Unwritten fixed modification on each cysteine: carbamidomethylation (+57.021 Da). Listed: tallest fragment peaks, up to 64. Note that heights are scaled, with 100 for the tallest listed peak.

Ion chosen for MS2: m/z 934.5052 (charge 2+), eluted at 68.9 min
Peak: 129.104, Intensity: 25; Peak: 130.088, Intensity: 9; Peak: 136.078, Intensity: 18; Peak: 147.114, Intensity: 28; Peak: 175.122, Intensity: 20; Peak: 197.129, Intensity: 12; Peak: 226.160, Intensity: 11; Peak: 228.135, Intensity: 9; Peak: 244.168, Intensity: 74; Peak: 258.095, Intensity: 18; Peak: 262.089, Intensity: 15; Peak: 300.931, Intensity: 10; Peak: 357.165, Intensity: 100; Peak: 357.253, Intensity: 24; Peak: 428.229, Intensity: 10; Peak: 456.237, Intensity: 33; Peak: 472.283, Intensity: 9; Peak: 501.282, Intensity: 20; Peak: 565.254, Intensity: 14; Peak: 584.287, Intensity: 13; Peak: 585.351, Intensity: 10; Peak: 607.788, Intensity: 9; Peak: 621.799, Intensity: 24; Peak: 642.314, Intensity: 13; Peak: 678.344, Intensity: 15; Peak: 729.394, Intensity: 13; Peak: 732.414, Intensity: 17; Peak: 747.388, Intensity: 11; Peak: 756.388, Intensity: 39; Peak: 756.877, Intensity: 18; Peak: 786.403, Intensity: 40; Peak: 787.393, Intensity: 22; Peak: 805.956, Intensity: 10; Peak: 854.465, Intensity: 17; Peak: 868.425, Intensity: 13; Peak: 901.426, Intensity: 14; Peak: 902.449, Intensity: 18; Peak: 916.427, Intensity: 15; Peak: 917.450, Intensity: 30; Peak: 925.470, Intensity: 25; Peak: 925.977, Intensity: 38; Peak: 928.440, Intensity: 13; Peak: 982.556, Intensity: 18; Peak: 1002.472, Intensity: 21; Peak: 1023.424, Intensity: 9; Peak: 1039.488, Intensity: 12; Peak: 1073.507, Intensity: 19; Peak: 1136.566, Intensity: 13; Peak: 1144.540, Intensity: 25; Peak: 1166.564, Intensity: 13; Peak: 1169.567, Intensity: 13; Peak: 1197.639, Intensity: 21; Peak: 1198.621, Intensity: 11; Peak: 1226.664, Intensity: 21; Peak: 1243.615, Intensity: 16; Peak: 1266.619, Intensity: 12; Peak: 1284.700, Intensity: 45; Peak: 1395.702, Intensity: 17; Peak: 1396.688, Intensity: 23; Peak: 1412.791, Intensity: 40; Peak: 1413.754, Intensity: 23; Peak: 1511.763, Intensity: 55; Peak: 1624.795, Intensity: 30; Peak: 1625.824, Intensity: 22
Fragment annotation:
129.104,y1-H2O
130.088,y1-NH3
147.114,y1
197.129,int(PV)
228.135,int(VQ)
244.168,y2
258.095,b2
357.165,b3
357.253,y3
472.283,y4
584.287,b5
585.351,y5
642.314,b11(2+)
805.956,y14(2+)
854.465,y15(2+)
925.470,precursor-H2O(2+)
925.977,precursor-NH3(2+)
982.556,y8
1136.566,b10
1197.639,y10
1284.700,y11
1395.702,y12-NH3
1396.688,b12
1624.795,b14
Assignment: CPVVQSSQHLFLDLPK, probability 99%
Modifications: only the fixed ones | Precursor error: +15.9 ppm | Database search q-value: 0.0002 | Protein: Methionine--tRNA ligase, cytoplasmic (MARS1, P56192) | Termini: one end was not made by the enzyme

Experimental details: Organism(s): Homo sapiens. Sample details: strain: HK-2; material: cells; treatment: sodium oxalate. Digestion was done with trypsin. Run on Q Exactive, fragmented with HCD.